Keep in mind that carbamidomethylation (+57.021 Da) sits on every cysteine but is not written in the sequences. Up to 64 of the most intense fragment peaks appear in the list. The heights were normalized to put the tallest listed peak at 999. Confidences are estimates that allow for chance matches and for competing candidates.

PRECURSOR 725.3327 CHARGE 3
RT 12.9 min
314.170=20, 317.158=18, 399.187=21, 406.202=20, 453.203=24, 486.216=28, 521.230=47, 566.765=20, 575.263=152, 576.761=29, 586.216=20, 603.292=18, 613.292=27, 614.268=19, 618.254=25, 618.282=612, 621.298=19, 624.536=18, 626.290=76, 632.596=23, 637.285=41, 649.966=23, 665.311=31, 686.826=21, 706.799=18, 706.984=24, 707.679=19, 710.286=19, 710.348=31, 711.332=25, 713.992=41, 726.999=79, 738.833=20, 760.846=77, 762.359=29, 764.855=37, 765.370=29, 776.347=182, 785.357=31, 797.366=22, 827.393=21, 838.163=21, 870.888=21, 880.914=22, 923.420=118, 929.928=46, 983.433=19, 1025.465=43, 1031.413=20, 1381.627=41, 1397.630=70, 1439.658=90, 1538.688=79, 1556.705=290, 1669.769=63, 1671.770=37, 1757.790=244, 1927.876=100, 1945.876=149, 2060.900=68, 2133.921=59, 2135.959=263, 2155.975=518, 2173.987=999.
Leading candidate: LDSTSTEKYPEFGTPDGSSR
Confidence: secure
Not ruled out: nothing close
Modified residues: none
Calculated mass: 2172.9811 Da
Error: -2.2 ppm
Matched intensity: 63%
Bond coverage: 11 of 19
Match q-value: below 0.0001
From protein: DNA polymerase III subunit alpha (Amuc_0374, B2UNA1)
Residues: 297-316
Protein's organism: Akkermansia muciniphila
Observed mass: 2172.976 Da
Residues the ladder does not order: S5-T6, E7-Y9, P10-E11, G13-T14, G17-R20
Assignments: 406.202 (y4); 521.230 (y5); 618.282 (y6); 776.347 (y8); 923.420 (y9); 575.263 (y11(2+)); 785.357 (y14(2+)); 1757.790 (y16); 929.928 (y17(2+)); 1945.876 (y18); 2060.900 (y19); 1025.465 (b9); 626.290 (b11(2+)); 1556.705 (b14); 827.393 (b15(2+)); 453.203 (y9-18(2+)); 870.888 (y16-17(2+)); 1927.876 (y18-18); 399.187 (b4-18); 486.216 (b5-18); 1381.627 (b12-17); 1538.688 (b14-18); 2173.987 (p)

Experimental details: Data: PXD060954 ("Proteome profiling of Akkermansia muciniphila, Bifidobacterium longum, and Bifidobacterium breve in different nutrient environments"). Origin (species): Akkermansia muciniphila ATCC BAA-835. Peptides were produced with trypsin as the protease. The experiment used timsTOF Pro as its mass spectrometer.